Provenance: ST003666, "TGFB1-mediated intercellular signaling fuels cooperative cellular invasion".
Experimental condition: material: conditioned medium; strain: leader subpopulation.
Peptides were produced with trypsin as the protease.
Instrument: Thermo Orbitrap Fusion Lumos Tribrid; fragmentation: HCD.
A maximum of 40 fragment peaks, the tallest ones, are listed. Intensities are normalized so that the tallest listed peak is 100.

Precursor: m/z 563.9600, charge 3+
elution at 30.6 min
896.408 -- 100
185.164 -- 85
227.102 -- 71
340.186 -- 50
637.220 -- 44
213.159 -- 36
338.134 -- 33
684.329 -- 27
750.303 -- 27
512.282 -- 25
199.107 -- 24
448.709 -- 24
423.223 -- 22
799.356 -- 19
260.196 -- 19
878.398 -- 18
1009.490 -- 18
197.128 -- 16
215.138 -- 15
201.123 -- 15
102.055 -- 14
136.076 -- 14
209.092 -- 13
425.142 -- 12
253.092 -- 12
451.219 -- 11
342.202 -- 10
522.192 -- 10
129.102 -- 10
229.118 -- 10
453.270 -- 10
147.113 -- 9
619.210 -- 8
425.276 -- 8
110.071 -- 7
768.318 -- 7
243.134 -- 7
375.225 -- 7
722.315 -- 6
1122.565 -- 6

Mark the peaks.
[(147.113, "y1+ +K"), (260.196, "y2+ +L"), (375.225, "y3+ +D"), (512.282, "y4+ +H"), (684.329, "y6+ +GD"), (799.356, "y7+ +D"), (896.408, "y8+ +P"), (448.709, "y8++"), (1009.490, "y9+ +L"), (213.159, "b2+ +IV"), (342.202, "b3+ +E"), (129.102, "y1-H2O+"), (878.398, "y8-H2O+"), (185.164, "a2+"), (199.107, "int(EP-CO)"), (201.123, "int(VE-CO)"), (209.092, "int(EP-H2O)"), (215.138, "int(EI-CO)"), (227.102, "int(EP)"), (229.118, "int(VE)"), (243.134, "int(EI)"), (253.092, "int(DH)"), (340.186, "int(PEI)"), (425.142, "int(DGDH)"), (453.270, "int(PEIL)"), (522.192, "int(PDGDH)"), (637.220, "int(PDGDHD)"), (102.055, "imm. E"), (110.071, "imm. H")]

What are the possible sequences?
IVEPEILPDGDHDLK
Match probability: 0.99